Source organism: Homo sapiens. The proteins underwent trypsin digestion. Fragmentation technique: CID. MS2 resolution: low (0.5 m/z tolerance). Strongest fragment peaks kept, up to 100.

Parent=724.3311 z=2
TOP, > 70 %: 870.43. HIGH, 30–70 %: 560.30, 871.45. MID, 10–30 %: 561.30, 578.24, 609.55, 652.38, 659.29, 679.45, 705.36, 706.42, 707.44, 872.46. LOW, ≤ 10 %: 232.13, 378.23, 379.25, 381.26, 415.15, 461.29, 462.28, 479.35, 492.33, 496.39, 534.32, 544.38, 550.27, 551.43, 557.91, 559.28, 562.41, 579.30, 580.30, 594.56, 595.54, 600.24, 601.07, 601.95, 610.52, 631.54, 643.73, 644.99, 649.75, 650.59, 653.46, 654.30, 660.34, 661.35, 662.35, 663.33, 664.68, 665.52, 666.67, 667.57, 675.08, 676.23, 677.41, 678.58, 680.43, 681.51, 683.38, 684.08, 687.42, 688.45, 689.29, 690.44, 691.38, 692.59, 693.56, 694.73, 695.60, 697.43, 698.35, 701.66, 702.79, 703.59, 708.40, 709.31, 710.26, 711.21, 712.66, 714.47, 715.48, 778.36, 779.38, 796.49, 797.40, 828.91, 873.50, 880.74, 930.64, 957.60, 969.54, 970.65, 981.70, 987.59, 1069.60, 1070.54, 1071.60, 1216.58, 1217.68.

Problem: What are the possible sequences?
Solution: {"MVM(ox)TVFAC(cam)LM(ox)GR": "fairly high, 90%", "M(ox)VMTVFAC(cam)LM(ox)GR": "very low, 5%"}

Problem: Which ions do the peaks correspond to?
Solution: 870.43 (y7), 560.30 (b5-H2O), 871.45 (y7 isotope), 707.44 (b6-H2O), 578.24 (b5), 659.29 (y11²⁺), 706.42 (y6-NH3), 609.55 (y10²⁺), 652.38 (y5), 561.30 (b5-H2O isotope), 705.36 (y6-H2O), 1070.54 (y9), 708.40 (b6-H2O isotope), 778.36 (b7-H2O), 379.25 (y3), 796.49 (b7), 579.30 (b5 isotope), 653.46 (y5 isotope), 550.27 (a5), 1216.58 (b10), 969.54 (y8), 1069.60 (b9), 461.29 (b4-H2O), 492.33 (y4), 232.13 (y2), 1071.60 (y9 isotope), 797.40 (b7 isotope), 378.23 (b3), 779.38 (b7-H2O isotope), 970.65 (y8 isotope)

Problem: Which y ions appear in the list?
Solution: y2, y3, y4, y5, y7, y8, y9, y10 and y11.

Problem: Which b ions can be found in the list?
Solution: b3, b5, b7, b9 and b10.

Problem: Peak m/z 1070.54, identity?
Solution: m/z 1070.54 is identified as y9, representing the last 9 residues (TVFACLMGR), charge 1+.

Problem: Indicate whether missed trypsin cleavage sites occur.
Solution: Zero.